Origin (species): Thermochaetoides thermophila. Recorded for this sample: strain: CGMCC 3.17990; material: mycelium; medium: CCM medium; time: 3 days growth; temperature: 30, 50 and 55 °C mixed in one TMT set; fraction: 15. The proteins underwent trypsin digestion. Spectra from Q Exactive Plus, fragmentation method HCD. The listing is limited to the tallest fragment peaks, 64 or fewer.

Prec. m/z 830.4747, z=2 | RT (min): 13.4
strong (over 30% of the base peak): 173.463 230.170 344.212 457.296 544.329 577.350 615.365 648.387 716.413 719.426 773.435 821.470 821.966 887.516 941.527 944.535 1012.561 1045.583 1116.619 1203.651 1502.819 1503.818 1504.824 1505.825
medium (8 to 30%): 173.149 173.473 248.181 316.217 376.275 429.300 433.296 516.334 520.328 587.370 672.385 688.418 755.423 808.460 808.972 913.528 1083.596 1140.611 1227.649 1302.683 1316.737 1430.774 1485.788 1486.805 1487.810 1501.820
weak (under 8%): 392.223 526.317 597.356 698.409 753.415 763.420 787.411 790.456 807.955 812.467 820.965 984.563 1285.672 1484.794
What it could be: {"[TMT6plex]-NLSATGPAAAGSGK[TMT6plex]": "confident, 99%"}
PTMs: a TMT 6/10/11-plex tag on the N-terminus and a TMT 6/10/11-plex tag on K14; Calculated monoisotopic mass: 1658.9357 Da; Error: -0.5 ppm; Explained intensity: 74%; Cleavages seen: 13 of 13; Source protein: Uncharacterized protein (CTHT_0057340, G0SCI4); Protein positions: 138-151; Taxon: Chaetomium thermophilum
Assigned peaks:
376.275 → y(1)+
433.296 → y(2)+
520.328 → y(3)+
577.350 → y(4)+
648.387 → y(5)+
719.426 → y(6)+
790.456 → y(7)+
887.516 → y(8)+
944.535 → y(9)+
1045.583 → y(10)+
1116.619 → y(11)+
1203.651 → y(12)+
1316.737 → y(13)+
344.212 → b(1)+
457.296 → b(2)+
544.329 → b(3)+
615.365 → b(4)+
716.413 → b(5)+
773.435 → b(6)+
941.527 → b(8)+
1012.561 → b(9)+
1083.596 → b(10)+
1140.611 → b(11)+
1227.649 → b(12)+
526.317 → b(3)-H2O+
597.356 → b(4)-H2O+
698.409 → b(5)-H2O+
755.423 → b(6)-H2O+
316.217 → a(1)+
429.300 → a(2)+
516.334 → a(3)+
587.370 → a(4)+
688.418 → a(5)+
913.528 → a(8)+
984.563 → a(9)+
821.470 → precursor-H2O++
821.966 → precursor-NH3++
230.170 → cleaved tag